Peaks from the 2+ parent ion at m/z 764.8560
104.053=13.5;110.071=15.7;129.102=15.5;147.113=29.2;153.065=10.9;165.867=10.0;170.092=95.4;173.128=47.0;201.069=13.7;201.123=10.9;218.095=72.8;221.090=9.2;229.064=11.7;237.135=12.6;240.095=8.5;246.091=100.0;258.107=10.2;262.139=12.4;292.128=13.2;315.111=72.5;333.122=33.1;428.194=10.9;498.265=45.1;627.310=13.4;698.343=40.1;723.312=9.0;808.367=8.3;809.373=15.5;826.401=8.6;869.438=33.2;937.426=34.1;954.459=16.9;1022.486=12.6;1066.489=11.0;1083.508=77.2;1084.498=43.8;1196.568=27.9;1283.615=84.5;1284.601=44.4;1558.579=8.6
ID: NMSIEQQAEHVDK
Probability correct: 99%
Formula: C62H101N19O24S
Monoisotopic mass: 1527.6988 Da
Intensity explained: 71%
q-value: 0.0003
Protein match: Inosine-5'-monophosphate dehydrogenase (guaB, D1MF29)
Protein positions: 75-87
Taxon: Bacillus amyloliquefaciens
Observed mass: 1527.697 Da
Stretches of unproven order: N1-M2, H10-V11
Peak assignments: 147.113 (y1) | 262.139 (y2) | 498.265 (y4) | 627.310 (y5) | 698.343 (y6) | 826.401 (y7) | 954.459 (y8) | 1083.508 (y9) | 1283.615 (y11) | 246.091 (b2) | 333.122 (b3) | 129.102 (y1-H2O) | 809.373 (y7-NH3) | 937.426 (y8-NH3) | 1066.489 (y9-NH3) | 229.064 (b2-NH3) | 315.111 (b3-H2O) | 428.194 (b4-H2O) | 218.095 (a2) | 173.128 (int. SI-CO) | 201.123 (int. SI) | 237.135 (int. HV) | 240.095 (int. EQ-H2O) | 258.107 (int. EQ) | 104.053 (immonium M) | 110.071 (immonium H)

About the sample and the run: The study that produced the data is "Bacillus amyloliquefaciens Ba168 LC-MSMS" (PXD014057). The sample analysed here came from Bacillus amyloliquefaciens. Shotgun proteomic profiling of the secreted proteins of the biocontrol strain Bacillus amyloliquefaciens Ba168 to identify antimicrobial proteins active against apple blue mold (Penicillium expansum). A single culture supernatant protein sample was analysed; no comparative groups. Experimental condition: strain: Ba168 (CGMCC 6462); material: culture supernatant proteins; medium: inorganic nitrogen medium (glucose, ammonium sulfate); time: 72 h; extract: ammonium sulfate precipitate, tryptic digest. Proteins were subjected to digestion with trypsin. Analysis was carried out on Q Exactive.